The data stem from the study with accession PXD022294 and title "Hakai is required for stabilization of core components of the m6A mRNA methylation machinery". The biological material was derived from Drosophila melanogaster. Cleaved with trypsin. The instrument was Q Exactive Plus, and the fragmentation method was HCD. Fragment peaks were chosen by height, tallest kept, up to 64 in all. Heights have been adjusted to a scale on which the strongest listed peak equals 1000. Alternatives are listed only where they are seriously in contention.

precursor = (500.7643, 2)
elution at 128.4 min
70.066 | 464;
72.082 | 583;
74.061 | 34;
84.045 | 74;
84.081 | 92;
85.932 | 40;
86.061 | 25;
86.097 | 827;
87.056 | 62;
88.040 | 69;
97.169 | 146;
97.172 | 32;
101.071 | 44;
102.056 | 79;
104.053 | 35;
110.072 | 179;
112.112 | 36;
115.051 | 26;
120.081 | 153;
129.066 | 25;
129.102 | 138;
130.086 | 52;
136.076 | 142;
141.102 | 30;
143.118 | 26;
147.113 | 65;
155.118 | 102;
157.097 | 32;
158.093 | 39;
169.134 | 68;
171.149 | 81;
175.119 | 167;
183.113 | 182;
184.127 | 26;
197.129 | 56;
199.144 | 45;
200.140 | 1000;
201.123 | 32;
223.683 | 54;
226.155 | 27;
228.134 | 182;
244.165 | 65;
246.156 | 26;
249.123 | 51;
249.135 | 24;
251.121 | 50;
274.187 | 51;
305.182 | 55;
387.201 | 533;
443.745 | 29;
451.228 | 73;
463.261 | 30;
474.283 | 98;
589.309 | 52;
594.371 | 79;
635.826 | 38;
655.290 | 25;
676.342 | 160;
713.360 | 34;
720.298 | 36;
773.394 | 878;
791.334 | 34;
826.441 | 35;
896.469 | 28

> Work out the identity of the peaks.
  175.119 y(1) +R
  474.283 y(3) +LW
  589.309 y(4) +D
  676.342 y(5) +S
  773.394 y(6) +P
  387.201 y(6)++
  443.745 y(7)++ +L
  228.134 b(2) +NL
  158.093 y(1)-NH3
  87.056 a(1)
  200.140 a(2)
  70.066 P immonium
  86.097 L/I immonium
  88.040 D immonium

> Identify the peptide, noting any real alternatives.
NLPSDLWR (99%)

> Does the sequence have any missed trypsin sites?
Missed cleavages: none.

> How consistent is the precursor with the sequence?
Since the calculated m/z is 500.7642, the error works out to +0.3 ppm.